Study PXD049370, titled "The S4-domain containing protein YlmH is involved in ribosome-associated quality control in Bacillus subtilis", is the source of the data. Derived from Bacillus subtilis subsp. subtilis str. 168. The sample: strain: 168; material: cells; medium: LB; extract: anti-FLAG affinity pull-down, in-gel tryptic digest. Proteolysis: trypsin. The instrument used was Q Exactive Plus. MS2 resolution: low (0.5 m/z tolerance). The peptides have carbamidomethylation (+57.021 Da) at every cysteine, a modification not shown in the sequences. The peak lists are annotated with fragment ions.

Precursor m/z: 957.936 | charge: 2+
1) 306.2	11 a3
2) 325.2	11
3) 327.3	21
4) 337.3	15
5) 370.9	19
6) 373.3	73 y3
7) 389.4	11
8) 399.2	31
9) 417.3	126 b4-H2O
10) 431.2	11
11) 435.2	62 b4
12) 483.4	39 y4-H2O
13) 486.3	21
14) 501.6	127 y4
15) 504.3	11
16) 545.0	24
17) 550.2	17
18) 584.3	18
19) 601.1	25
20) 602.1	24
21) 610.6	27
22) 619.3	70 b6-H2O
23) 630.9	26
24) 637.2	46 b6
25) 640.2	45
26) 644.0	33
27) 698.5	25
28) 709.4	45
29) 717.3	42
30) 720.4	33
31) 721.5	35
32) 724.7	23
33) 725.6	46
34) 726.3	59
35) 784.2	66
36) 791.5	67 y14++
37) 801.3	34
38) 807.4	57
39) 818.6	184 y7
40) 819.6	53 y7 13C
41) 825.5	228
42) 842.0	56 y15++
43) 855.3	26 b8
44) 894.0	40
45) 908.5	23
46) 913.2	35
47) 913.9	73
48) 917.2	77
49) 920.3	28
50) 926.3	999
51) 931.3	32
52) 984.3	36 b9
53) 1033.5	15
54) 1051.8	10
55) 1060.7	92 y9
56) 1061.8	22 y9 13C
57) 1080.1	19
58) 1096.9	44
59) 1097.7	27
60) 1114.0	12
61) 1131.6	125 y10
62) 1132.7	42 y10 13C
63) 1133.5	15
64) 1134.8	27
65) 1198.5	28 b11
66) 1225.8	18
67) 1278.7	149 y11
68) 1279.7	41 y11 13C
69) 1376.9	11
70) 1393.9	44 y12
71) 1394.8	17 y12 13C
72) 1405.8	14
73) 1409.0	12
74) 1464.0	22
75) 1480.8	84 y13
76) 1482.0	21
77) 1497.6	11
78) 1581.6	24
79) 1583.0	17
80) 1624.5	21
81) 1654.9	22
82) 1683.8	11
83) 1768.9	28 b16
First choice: (+27.99)-GM(+15.99)TTSDFAEITTDKPEK
Est. probability: 0.90
Runners-up: none close
Formula: C80H127N19O33S
Monoisotopic mass: 1913.8564 Da
Intensity explained: 37%
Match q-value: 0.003
Organism: Bacillus subtilis
Precursor neutral mass: 1913.857 Da
Residues whose order the peaks leave open: G1-M2, T12-D13, P15-E16